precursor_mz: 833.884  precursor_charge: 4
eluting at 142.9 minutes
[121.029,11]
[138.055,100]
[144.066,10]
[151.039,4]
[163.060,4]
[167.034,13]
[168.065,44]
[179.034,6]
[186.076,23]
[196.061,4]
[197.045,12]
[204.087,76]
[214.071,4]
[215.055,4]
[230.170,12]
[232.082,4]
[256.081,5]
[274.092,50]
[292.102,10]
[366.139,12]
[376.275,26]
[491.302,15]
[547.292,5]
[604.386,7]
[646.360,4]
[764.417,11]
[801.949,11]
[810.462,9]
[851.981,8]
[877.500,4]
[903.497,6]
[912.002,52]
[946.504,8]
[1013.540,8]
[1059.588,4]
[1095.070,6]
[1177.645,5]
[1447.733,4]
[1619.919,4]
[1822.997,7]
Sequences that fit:
#1 [TMT6plex]-N[Glycan:HexNAc3Hex5NeuAc1]VTAQIC[Carbamidomethyl]IDK[TMT6plex] via the M+2 peak (good, 90%)
Mods: a TMT 6/10/11-plex tag on the N-terminus, an N-glycan of composition HexNAc3Hex5NeuAc1 on N1, carbamidomethylation on C7 and a TMT 6/10/11-plex tag on K10
Calculated mass: 3329.5095 Da
Explained intensity: 79%
Bond coverage: 6 of 9
Protein match: Collagen alpha-1(VI) chain (COL6A1, P12109)
Protein's organism: Homo sapiens
Neutral mass: 3331.507 Da (M+2 peak)
Fragment ions:
ion	m/z
HexNAc fragment	138.055
HexNAc	204.087
Y1^2+	912.002
NeuAc-H2O	274.092
HexNAc-2H2O	168.065
y1	376.275
HexNAc-H2O	186.076
y2	491.302
whole tag	230.170
HexHexNAc	366.139
y4	764.417
NeuAc	292.102
HexNAc fragment	144.066
Y0^2+	810.462
Y2^2+	1013.540
y3	604.386
Y1	1822.997
y8	1177.645
Y0	1619.919
y5	877.500

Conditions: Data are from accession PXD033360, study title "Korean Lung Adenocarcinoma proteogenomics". Sample from Homo sapiens. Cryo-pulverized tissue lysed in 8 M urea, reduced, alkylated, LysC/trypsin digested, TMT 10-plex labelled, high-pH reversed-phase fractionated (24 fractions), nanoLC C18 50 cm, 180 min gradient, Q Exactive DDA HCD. Conditions of this sample: material: lung tissue; clinical group: never-smoker lung adenocarcinoma without EGFR or ALK alteration; extract: tryptic peptides, high-pH reversed-phase fraction, global proteome; fraction: 15. The protein sample was treated with trypsin for digestion. Run on Q Exactive, fragmented with HCD.